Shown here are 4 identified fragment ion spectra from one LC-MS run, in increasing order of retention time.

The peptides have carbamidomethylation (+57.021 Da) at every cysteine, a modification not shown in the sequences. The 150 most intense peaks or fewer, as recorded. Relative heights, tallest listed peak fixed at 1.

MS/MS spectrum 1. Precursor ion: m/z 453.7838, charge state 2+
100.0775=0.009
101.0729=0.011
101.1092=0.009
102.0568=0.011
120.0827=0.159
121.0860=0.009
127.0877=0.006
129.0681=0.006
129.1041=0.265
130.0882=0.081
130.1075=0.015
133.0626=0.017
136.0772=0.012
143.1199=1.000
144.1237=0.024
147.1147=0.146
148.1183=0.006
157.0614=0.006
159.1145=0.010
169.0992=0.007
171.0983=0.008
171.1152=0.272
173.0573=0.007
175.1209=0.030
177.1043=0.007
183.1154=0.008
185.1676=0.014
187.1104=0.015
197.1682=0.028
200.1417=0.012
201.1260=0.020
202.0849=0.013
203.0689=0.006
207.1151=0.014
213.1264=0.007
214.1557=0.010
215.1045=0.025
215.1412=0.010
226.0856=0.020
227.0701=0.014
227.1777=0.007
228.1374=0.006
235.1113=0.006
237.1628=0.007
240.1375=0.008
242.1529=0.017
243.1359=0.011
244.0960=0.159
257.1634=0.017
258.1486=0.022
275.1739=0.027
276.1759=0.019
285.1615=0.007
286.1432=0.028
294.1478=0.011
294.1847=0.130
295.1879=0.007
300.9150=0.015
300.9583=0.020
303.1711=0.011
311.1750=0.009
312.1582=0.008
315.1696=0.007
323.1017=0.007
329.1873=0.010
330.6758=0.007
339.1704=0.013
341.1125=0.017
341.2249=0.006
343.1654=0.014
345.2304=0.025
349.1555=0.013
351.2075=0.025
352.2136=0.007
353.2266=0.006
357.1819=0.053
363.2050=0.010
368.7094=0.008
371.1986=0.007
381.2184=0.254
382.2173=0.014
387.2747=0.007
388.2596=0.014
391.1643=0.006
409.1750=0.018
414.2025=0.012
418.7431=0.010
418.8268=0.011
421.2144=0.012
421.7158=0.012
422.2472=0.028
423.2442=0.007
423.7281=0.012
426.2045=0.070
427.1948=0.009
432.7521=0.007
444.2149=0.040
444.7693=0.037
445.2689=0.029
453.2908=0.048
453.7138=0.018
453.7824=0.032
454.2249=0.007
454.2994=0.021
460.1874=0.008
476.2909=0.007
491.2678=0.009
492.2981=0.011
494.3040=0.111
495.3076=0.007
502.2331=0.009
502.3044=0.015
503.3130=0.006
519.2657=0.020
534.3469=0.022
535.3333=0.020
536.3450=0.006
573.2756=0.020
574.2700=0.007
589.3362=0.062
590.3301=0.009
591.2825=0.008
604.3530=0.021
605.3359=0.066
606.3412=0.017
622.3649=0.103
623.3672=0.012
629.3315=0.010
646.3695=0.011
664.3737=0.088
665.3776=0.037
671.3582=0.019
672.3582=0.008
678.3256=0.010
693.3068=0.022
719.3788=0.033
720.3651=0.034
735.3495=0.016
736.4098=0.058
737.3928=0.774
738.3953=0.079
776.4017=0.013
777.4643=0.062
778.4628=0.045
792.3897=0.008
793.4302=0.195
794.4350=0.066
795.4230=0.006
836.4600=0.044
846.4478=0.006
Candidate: KIEIAGFK as its M+1 isotope (confidence 90%)
Calculated mass: 904.5382 Da
Taxon: Carnobacterium maltaromaticum
Fragment assignments:
147.11 y1 +K
294.18 y2 +F
351.21 y3 +G
422.25 y4 +A
535.33 y5 +I
664.37 y6 +E
777.46 y7 +I
129.10 y1-H2O
130.09 y1-NH3
276.18 y2-H2O
646.37 y6-H2O
353.23 b3-H2O
101.11 a1
444.77 precursor-NH3(2+)
102.06 imm(E)
120.08 imm(F)
121.09 imm(F) isotope
130.11 y1-H2O isotope
148.12 y1 isotope
295.19 y2 isotope
352.21 y3 isotope
445.27 precursor-NH3(2+) isotope
665.38 y6 isotope
778.46 y7 isotope

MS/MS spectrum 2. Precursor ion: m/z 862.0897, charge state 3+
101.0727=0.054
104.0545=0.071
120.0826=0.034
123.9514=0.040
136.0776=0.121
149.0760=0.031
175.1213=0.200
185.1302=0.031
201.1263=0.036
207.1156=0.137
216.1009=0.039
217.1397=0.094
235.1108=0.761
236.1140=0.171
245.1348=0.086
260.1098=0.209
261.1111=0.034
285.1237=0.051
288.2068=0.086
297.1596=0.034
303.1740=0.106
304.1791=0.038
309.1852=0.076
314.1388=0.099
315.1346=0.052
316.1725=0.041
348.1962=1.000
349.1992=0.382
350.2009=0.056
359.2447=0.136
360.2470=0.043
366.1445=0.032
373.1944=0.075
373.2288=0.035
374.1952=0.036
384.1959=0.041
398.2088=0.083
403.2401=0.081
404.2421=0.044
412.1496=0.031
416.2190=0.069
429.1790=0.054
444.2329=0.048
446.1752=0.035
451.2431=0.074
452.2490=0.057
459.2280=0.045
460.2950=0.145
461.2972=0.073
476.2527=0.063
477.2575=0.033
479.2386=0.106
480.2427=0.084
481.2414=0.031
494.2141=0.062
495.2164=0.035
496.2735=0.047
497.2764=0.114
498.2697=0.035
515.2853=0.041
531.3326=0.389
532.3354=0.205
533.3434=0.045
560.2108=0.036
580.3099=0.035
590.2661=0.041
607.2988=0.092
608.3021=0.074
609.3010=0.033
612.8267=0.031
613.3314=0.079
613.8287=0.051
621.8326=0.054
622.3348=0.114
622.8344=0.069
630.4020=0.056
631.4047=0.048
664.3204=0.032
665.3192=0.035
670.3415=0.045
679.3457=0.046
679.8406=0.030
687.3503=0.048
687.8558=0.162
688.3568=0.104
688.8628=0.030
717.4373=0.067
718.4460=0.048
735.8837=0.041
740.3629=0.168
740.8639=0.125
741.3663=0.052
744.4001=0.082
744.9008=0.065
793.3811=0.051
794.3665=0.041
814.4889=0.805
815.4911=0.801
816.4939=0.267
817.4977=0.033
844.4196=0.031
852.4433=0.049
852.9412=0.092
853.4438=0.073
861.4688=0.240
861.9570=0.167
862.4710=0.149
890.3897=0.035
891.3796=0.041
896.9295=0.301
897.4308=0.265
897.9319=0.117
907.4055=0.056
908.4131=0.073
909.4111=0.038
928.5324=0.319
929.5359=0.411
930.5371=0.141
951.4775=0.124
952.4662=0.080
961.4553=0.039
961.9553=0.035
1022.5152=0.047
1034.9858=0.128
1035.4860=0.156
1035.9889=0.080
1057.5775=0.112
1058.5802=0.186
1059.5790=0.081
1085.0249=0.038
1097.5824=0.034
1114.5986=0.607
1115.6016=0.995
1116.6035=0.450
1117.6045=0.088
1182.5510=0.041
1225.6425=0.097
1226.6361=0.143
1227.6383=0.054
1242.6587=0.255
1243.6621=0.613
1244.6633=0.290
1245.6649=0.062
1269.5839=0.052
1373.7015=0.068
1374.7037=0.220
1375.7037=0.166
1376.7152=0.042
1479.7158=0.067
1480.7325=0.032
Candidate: LSNTVFEPTDPLSCAPTENHPTR as its M+1 isotope (confidence 90%)
Calculated mass: 2582.2071 Da
Taxon: Carnobacterium maltaromaticum
Fragment assignments:
175.12 y1 +R
373.23 y3 +PT
951.48 y8
1022.52 y9 +A
1182.55 y10 +C
1269.58 y11 +S
1479.72 y13 +PL
740.36 y13(2+)
896.93 y16(2+) +PTD
961.46 y17(2+) +E
1034.99 y18(2+) +F
201.13 b2 +LS
416.22 b4 +NT
515.29 b5 +V
607.30 y5-NH3
297.16 b3-H2O
398.21 b4-H2O
497.28 b5-H2O
120.08 imm(F)
608.30 y5-NH3 isotope
609.30 y5-NH3 2nd isotope
740.86 y13(2+) isotope
741.37 y13(2+) 2nd isotope
897.43 y16(2+) isotope
897.93 y16(2+) 2nd isotope
961.96 y17(2+) isotope
1035.49 y18(2+) isotope
1035.99 y18(2+) 2nd isotope

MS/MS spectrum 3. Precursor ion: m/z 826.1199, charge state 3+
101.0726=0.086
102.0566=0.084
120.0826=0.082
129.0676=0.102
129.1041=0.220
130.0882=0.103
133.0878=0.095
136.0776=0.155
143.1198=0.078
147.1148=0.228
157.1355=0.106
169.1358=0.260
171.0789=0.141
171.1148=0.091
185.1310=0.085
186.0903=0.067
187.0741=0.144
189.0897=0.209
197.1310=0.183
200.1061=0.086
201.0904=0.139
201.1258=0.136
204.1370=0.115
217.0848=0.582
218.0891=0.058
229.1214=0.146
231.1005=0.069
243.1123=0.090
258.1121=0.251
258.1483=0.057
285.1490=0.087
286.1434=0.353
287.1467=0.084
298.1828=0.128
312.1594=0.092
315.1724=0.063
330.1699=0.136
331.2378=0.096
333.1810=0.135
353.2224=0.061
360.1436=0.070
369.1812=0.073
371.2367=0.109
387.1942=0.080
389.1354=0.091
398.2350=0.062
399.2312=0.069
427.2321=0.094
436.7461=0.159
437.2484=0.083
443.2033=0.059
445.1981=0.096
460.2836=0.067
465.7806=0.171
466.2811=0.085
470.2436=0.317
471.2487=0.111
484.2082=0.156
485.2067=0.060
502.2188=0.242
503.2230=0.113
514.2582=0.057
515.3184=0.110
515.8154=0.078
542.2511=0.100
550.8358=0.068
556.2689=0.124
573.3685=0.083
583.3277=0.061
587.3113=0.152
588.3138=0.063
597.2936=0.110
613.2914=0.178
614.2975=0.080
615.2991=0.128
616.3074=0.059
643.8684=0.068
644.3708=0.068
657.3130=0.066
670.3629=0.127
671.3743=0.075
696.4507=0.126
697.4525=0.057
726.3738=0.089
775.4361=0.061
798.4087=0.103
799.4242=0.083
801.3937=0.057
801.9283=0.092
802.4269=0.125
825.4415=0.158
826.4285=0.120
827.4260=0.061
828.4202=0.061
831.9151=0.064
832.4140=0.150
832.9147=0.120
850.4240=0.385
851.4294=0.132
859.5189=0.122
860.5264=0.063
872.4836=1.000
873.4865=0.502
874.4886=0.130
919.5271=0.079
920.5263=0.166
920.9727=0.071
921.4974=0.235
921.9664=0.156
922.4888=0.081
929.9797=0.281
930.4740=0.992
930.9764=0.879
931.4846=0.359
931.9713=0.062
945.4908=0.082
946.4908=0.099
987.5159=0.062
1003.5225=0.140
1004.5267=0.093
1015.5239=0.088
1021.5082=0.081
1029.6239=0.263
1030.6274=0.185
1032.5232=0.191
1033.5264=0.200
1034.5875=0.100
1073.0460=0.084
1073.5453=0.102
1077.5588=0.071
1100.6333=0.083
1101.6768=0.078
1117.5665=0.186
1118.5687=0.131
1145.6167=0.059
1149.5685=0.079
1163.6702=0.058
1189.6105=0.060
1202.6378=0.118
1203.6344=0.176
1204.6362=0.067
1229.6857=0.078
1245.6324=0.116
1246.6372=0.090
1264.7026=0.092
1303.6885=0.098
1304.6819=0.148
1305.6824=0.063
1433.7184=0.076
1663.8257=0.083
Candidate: KLVAQGVYAVAEGANMPSDLEAIK as its M+2 isotope (confidence 99%)
Calculated mass: 2473.2887 Da
Taxon: Carnobacterium maltaromaticum
Fragment assignments:
147.11 y1 +K
331.24 y3 +AI
460.28 y4 +E
573.37 y5 +L
775.44 y7 +SD
872.48 y8 +P
436.75 y8(2+)
1003.52 y9 +M
1117.57 y10 +N
1245.63 y12 +GA
696.45 b7
859.52 b8 +Y
465.78 b9(2+) +A
1029.62 b10 +V
515.32 b10(2+)
550.84 b11(2+) +A
643.87 b13(2+) +EG
801.93 b16(2+) +ANM
129.10 y1-H2O
130.09 y1-NH3
671.37 y6-NH3
930.47 y18-H2O(2+)
243.11 internal GAN
258.11 internal AEG
445.20 internal SDLE
542.25 internal PSDLE
613.29 internal PSDLEA
101.07 imm(Q)
102.06 imm(E)
136.08 imm(Y)
437.25 y8(2+) isotope
466.28 b9(2+) isotope
515.82 b10(2+) isotope
614.30 internal PSDLEA isotope
615.30 internal PSDLEA 2nd isotope
616.31 internal PSDLEA 3rd isotope
644.37 b13(2+) isotope
697.45 b7 isotope
802.43 b16(2+) isotope
860.53 b8 isotope
873.49 y8 isotope
874.49 y8 2nd isotope
930.98 y18-H2O(2+) isotope
931.48 y18-H2O(2+) 2nd isotope
1004.53 y9 isotope
1030.63 b10 isotope
1118.57 y10 isotope
1246.64 y12 isotope

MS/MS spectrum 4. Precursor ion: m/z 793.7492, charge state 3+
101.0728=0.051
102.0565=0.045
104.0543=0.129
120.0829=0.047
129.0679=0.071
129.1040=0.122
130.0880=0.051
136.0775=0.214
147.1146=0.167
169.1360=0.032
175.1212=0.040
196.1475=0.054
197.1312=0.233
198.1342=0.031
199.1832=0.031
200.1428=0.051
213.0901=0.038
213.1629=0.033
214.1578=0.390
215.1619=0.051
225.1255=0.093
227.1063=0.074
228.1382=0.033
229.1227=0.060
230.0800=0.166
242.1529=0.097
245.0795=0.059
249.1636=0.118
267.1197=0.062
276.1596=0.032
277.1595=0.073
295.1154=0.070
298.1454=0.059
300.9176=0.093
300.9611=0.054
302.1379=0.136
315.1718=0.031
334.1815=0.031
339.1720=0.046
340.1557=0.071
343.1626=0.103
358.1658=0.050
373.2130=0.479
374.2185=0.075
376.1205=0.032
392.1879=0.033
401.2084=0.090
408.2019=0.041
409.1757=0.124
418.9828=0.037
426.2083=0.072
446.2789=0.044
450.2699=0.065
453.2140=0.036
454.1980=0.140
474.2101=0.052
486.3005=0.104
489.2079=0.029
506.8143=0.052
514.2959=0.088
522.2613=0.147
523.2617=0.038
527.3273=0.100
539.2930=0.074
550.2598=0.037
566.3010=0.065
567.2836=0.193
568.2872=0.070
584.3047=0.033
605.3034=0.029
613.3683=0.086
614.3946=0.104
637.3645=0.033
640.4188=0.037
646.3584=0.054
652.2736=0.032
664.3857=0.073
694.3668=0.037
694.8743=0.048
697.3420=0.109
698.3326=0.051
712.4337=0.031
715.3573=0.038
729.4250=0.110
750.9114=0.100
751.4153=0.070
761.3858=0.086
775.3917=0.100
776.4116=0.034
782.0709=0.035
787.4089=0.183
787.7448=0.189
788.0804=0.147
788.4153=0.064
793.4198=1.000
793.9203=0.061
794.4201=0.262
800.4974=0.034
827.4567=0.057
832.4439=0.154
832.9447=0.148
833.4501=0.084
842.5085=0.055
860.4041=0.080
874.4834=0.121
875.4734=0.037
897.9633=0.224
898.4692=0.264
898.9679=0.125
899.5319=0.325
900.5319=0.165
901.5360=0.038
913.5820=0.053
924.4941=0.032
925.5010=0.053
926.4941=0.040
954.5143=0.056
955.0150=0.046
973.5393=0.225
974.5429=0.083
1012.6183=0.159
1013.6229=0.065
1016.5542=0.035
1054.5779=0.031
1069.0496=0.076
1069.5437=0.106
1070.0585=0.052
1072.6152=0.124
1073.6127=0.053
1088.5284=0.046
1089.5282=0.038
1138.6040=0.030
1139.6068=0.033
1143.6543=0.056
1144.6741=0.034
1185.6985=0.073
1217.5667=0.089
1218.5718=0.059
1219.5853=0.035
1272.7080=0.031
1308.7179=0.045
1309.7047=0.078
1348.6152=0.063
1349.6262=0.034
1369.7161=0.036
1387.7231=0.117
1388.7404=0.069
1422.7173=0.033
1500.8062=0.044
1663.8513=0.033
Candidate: QIDNIMYIDEMLGLDKLPEK as its M+1 isotope (confidence 99%)
Calculated mass: 2377.1909 Da
Taxon: Carnobacterium maltaromaticum
Fragment assignments:
147.11 y1 +K
276.16 y2 +E
373.21 y3 +P
486.30 y4 +L
614.39 y5 +K
729.43 y6 +D
842.51 y7 +L
899.53 y8 +G
450.27 y8(2+)
1012.62 y9 +L
506.81 y9(2+)
1143.65 y10 +M
1272.71 y11 +E
1387.72 y12 +D
694.37 y12(2+)
1500.81 y13 +I
750.91 y13(2+)
832.44 y14(2+) +Y
897.96 y15(2+) +M
954.51 y16(2+) +I
1069.05 y18(2+) +DN
242.15 b2 +QI
584.30 b5 +DNI
715.36 b6 +M
129.10 y1-H2O
130.09 y1-NH3
1369.72 y12-H2O
225.13 b2-NH3
339.17 b3-H2O
340.16 b3-NH3
453.21 b4-H2O
454.20 b4-NH3
566.30 b5-H2O
567.28 b5-NH3
697.34 b6-H2O
698.33 b6-NH3
860.40 b7-H2O
1088.53 b9-H2O
1217.57 b10-H2O
1348.62 b11-H2O
101.07 a1
214.16 a2
787.41 precursor-H2O(3+)
793.42 precursor(3+)
200.14 internal NI-CO
227.11 internal PE
228.14 internal NI
229.12 internal ID
230.08 internal DN
245.08 internal DE
249.16 internal YI-CO
267.12 internal MY-CO
277.16 internal YI
295.12 internal MY
343.16 internal IDN
358.17 internal IDE
376.12 internal DEM
392.19 internal YID
408.20 internal IMY
474.21 internal DNIM
489.21 internal IDEM
102.06 imm(E)
104.05 imm(M)
136.08 imm(Y)
215.16 a2 isotope
374.22 y3 isotope
568.29 b5-NH3 isotope
694.87 y12(2+) isotope
751.42 y13(2+) isotope
787.74 precursor-H2O(3+) isotope
788.08 precursor-H2O(3+) 2nd isotope
788.42 precursor-H2O(3+) 3rd isotope
832.94 y14(2+) isotope
833.45 y14(2+) 2nd isotope
898.47 y15(2+) isotope
898.97 y15(2+) 2nd isotope
900.53 y8 isotope
901.54 y8 2nd isotope
955.02 y16(2+) isotope
1013.62 y9 isotope
1069.54 y18(2+) isotope
1089.53 b9-H2O isotope
1218.57 b10-H2O isotope
1219.59 b10-H2O 2nd isotope
1349.63 b11-H2O isotope

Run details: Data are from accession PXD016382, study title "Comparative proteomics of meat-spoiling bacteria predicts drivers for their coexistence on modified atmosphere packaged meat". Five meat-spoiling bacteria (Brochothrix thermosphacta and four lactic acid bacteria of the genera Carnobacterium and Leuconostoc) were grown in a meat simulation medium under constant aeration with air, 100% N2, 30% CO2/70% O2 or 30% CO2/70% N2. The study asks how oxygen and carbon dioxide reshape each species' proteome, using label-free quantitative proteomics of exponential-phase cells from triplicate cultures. Experimental condition: material: bacterial cells; medium: meat simulation medium; time: exponential growth phase. Protease: trypsin. Acquisition details: instrument Q Exactive HF-X, fragmentation HCD.